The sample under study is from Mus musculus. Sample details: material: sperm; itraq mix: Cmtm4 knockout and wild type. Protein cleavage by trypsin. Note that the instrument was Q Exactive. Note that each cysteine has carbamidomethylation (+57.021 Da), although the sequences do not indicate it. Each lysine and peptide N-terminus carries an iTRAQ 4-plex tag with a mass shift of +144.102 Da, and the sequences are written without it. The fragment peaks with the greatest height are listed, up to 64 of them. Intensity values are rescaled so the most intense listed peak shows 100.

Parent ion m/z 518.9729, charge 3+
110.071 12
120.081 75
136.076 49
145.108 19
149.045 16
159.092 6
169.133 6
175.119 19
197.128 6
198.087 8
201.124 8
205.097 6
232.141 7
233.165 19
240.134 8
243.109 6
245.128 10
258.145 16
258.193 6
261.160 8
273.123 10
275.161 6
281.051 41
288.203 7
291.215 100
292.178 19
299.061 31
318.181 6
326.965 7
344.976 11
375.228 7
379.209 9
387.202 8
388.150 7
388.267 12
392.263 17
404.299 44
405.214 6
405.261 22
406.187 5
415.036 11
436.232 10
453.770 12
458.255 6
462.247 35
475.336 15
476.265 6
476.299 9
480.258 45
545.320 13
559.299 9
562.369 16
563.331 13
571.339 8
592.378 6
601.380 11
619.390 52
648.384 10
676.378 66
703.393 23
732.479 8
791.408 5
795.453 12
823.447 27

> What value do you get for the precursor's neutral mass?
By the relation M = (m/z − 1.00728) × 3, M is 1553.897 Da.

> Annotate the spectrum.
Imm-F 120.081 | whole tag 145.108 | internal-PV-CO 169.133 | internal-PV 197.128 | b(1) 232.141 | internal-FL-CO 233.165 | internal-LGS-H2O 240.134 | internal-LGS 258.145 | internal-FL 261.160 | y(1) 291.215 | internal-FLG 318.181 | b(2) 379.209 | y(2) 404.299 | internal-FLGS 405.214 | b(3)-H2O 462.247 | y(3) 475.336 | b(3) 480.258 | b(4)-H2O 559.299 | y(4) 562.369 | y(5)-H2O 601.380 | y(5) 619.390 | a(5) 648.384 | b(5) 676.378 | y(6) 732.479 | a(6) 795.453 | b(6) 823.447

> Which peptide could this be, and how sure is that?
SFTPVFLGSALK [99%]

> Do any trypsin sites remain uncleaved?
The peptide contains none.

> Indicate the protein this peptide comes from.
Elongation factor G, mitochondrial (Gfm1, Q8K0D5), residues 292 to 303.

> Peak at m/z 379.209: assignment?
The peak at m/z 379.209 comes from b(2), that is, the first 2 residues (SF), charge 1+.

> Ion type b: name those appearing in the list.
b1, b2, b3, b5 and b6.